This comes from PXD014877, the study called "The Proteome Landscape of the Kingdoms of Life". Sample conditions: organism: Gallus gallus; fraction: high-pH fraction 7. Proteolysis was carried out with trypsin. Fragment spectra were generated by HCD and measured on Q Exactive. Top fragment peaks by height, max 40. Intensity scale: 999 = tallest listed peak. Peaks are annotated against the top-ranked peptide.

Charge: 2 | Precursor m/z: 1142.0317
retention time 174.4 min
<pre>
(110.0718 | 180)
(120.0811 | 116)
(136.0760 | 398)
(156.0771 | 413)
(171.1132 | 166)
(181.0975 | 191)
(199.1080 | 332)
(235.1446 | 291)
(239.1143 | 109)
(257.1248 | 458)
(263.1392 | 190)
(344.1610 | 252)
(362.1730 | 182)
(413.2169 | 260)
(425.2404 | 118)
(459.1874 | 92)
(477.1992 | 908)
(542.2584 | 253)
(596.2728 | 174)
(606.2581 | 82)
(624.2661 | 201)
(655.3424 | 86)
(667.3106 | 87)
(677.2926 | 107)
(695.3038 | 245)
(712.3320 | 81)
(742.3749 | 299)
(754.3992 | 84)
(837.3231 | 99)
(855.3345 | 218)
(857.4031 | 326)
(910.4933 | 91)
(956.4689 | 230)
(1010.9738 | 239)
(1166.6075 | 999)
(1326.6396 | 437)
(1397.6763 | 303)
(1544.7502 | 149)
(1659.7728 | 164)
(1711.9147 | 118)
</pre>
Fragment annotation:
156.0771: y1
257.1248: y2
413.2169: y4
542.2584: y5
655.3424: y6
742.3749: y7
857.4031: y8
956.4689: y9
1166.6075: y11
1326.6396: y12
1397.6763: y13
1544.7502: y14
1659.7728: y15
1010.9738: y18^2
263.1392: b2
239.1143: y2-H2O
235.1446: a2
171.1132: int(PT-CO)
181.0975: int(PT-H2O)
199.1080: int(PT)
344.1610: int(YPT-H2O)
362.1730: int(YPT)
425.2404: int(PIVD)
477.1992: int(PTYD)
624.2661: int(PTYDF)
695.3038: int(PTYDFA)
110.0718: H immonium
120.0811: F immonium
136.0760: Y immonium
Best hit: VYPTYDFAC[Carbamidomethyl]PIVDSIEGVTH (prob. 99%)
Mods: carbamidomethylation on C9 | Theoretical neutral mass: 2282.0565 Da | Precursor mass error: -3.4 ppm | Matched intensity: 87% | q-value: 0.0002 | Specificity: one end was not made by the enzyme | Residues the ladder does not order: V1-Y2, P3-Y5, P10-I11, G17-V18